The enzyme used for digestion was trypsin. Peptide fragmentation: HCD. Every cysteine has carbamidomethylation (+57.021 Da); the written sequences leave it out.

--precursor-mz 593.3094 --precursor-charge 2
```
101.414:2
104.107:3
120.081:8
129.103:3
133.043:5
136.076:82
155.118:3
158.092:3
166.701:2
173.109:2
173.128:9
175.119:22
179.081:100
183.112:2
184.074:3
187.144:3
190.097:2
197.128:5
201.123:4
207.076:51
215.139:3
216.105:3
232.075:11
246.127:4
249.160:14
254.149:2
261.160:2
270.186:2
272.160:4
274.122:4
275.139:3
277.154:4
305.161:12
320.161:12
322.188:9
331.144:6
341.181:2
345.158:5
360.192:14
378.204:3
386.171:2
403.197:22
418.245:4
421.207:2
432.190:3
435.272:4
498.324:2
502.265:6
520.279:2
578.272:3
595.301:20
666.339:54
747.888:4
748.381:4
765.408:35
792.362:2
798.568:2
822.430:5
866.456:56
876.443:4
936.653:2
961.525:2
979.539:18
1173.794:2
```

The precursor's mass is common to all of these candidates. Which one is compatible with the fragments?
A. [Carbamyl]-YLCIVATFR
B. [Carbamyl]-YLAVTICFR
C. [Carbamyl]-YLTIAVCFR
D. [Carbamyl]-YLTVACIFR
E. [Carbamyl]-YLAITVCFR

Option D: [Carbamyl]-YLTVACIFR.

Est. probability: 99%
Fragment ions: y1 (175.12) | y2 (322.19) | y3 (435.27) | y4 (595.30) | y5 (666.34) | y6 (765.41) | y7 (866.46) | y8 (979.54) | b1 (207.08) | b2 (320.16) | b3 (421.21) | b4 (520.28) | y1-NH3 (158.09) | y2-NH3 (305.16) | y3-NH3 (418.25) | y4-NH3 (578.27) | y6-NH3 (748.38) | y8-H2O (961.53) | b3-H2O (403.20) | b4-H2O (502.27) | a1 (179.08) | int. TV-CO (173.13) | int. TV-H2O (183.11) | int. LT-CO (187.14) | int. LT-H2O (197.13) | int. TV (201.12) | int. LT (215.14) | int. AC (232.08) | int. CI-CO (246.13) | int. TVA-H2O (254.15) | int. IF (261.16) | int. TVA (272.16) | int. CI (274.12) | int. VAC (331.14) | int. ACI (345.16) | int. TVAC (432.19) | imm F (120.08) | imm C(cam) (133.04) | imm Y (136.08)